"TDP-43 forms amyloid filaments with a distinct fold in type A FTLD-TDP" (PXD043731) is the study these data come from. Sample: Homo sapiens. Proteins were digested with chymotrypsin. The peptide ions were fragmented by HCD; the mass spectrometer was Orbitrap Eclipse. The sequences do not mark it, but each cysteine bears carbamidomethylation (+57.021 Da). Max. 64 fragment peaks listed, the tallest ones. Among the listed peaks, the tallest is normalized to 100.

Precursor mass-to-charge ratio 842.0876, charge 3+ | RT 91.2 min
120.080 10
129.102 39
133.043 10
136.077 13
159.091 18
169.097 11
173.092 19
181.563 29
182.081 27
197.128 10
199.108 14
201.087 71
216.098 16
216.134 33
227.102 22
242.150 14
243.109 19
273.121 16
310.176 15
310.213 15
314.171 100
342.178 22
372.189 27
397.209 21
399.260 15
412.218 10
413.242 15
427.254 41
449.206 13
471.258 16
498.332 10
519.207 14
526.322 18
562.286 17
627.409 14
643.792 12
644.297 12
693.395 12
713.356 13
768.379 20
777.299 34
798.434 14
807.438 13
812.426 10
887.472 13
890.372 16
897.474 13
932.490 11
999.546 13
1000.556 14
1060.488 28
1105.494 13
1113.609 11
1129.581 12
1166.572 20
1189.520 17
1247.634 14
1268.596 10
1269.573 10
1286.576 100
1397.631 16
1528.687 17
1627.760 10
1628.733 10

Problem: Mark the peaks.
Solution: 182.081 -> y1 +Y, 310.176 -> y2 +K, 397.209 -> y3 +S, 199.108 -> y3++, 768.379 -> y6 +EEI, 1060.488 -> y8 +YE, 1189.520 -> y9 +E, 1286.576 -> y10 +P, 643.792 -> y10++, 1528.687 -> y12 +NQ, 1627.760 -> y13 +V, 201.087 -> b2 +AE, 314.171 -> b3 +L, 427.254 -> b4 +L, 526.322 -> b5 +V, 798.434 -> b8 +SQG, 173.092 -> a2, 399.260 -> a4, 216.098 -> internal SQ, 216.134 -> internal SK, 227.102 -> internal PE, 243.109 -> internal NQ, 273.121 -> internal SQG, 342.178 -> internal VNQ, 372.189 -> internal VSQG, 519.207 -> internal PEYE, 136.077 -> Imm-Y, 644.297 -> y10++ isotope

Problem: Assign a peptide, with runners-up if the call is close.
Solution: AELLVSQGVVNQPEYEEEISKY
ID confidence: 99%
Next best: none close

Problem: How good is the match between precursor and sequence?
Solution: Theoretical m/z = 842.0866, thus error = +1.2 ppm.